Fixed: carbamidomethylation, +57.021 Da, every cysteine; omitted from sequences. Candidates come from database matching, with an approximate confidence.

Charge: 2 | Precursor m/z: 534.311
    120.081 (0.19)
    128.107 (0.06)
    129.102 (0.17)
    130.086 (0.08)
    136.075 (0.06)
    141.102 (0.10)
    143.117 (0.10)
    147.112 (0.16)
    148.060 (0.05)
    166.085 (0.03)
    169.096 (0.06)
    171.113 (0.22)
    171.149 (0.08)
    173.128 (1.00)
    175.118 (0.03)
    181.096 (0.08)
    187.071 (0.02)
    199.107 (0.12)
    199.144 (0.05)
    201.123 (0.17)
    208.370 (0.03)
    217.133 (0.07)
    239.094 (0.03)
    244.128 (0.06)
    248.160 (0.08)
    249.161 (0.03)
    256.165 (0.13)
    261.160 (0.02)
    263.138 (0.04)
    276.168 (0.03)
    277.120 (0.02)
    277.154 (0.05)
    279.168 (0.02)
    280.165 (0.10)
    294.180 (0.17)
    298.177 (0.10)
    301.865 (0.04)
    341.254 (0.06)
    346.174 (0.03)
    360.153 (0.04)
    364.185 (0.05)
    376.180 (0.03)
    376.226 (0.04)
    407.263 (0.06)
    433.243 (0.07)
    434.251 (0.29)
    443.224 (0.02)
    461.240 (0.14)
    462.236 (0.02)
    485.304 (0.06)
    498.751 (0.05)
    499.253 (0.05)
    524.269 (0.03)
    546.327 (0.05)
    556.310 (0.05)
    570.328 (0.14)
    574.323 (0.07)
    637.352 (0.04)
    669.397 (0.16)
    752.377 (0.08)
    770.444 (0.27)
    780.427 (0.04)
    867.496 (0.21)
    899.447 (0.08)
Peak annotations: imm. F (120.081), y(1)-H2O (129.102), y(1)-NH3 (130.086), imm. Y (136.075), y(1) (147.112), PT-CO internal (171.113), a(2) (173.128), PT-H2O internal (181.096), PT internal (199.107), b(2) (201.123), LF internal (261.160), VY internal (263.138), y(2)-H2O (276.168), y(2)-NH3 (277.154), b(3)-H2O (280.165), y(2) (294.180), b(3) (298.177), TVY-H2O internal (346.174), TVY internal (364.185), VYL internal (376.226), y(3) (407.263), y(7)^2 (434.251), PTVY internal (461.240), y(4) (570.328), PTVYL internal (574.323), y(5) (669.397), y(6) (770.444), y(7) (867.496)
Candidate: SIPTVYLFK
Reliability: 80%
Runners-up: SLPTVYLFK (15%)
The sequence fits with Ile and with Leu.

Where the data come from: Protease used: trypsin. How were the spectra acquired? On Q Exactive, using HCD.